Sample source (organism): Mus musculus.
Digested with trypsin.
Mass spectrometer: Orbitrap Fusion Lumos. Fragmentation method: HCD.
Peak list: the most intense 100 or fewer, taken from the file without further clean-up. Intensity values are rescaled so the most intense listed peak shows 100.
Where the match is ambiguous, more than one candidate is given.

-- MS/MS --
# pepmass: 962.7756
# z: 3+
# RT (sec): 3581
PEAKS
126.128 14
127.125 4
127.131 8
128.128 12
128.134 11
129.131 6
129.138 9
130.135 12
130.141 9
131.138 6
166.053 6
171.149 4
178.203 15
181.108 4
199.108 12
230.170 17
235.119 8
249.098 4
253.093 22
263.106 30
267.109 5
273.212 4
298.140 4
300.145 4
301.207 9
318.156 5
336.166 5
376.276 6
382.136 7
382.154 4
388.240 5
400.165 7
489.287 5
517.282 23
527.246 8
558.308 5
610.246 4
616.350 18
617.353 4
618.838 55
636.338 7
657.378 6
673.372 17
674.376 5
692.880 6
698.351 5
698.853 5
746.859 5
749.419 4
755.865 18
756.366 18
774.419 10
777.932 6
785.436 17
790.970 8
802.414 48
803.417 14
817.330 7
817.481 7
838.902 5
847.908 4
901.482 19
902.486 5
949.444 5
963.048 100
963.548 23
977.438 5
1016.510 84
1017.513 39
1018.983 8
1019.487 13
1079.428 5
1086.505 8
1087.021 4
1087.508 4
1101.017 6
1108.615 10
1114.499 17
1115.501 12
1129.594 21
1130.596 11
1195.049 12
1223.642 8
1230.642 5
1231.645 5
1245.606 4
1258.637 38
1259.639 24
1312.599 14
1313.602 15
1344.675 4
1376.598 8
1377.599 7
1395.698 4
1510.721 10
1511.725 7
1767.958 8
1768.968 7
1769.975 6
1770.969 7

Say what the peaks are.
- y(1), 166.05
- y(2), 263.11
- y(3), 400.17
- y(10), 1079.43
- y(13), 1376.60
- b(1), 301.21
- b(2), 388.24
- b(3), 517.28
- b(4), 616.35
- b(5), 673.37
- b(6), 802.41
- b(7), 901.48
- b(8), 1016.51
- b(9), 1129.59
- b(10), 1258.64
- b(11), 1395.70
- b(11)++, 698.35
- b(12), 1510.72
- b(12)++, 755.87
- b(14)++, 847.91
- b(18)++, 1018.98
- b(23)++, 1312.60
- y(2)-CH4SO, 199.11
- y(3)-CH4SO, 336.17
- y(3)-H2O, 382.15
- b(12)-H2O++, 746.86
- b(14)-H2O++, 838.90
- a(1), 273.21
- a(3), 489.29
- a(6), 774.42
- a(10), 1230.64
- internal HP, 235.12
- internal EH-H2O, 249.10
- internal HD, 253.09
- internal EH, 267.11
- internal EHD, 382.14
- internal PSLGGD, 527.25
- intact tag, 230.17
- tag reporter, 126.13
- tag reporter, 127.13
- tag reporter, 127.13
- tag reporter, 128.13
- tag reporter, 128.13
- tag reporter, 129.13
- tag reporter, 129.14
- tag reporter, 130.14
- tag reporter, 130.14
- tag reporter, 131.14
- b(4) isotope, 617.35
- b(5) isotope, 674.38
- b(11)++ isotope, 698.85
- b(12)++ isotope, 756.37
- b(6) isotope, 803.42
- b(7) isotope, 902.49
- b(8) isotope, 1017.51
- b(18)++ isotope, 1019.49
- b(9) isotope, 1130.60
- a(10) isotope, 1231.65
- b(10) isotope, 1259.64
- y(13) isotope, 1377.60
- b(12) isotope, 1511.73

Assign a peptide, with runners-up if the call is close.
  (tmt)-ASEVGEVDLEHDPSLGGDYMGVHPM(ox), probability 98%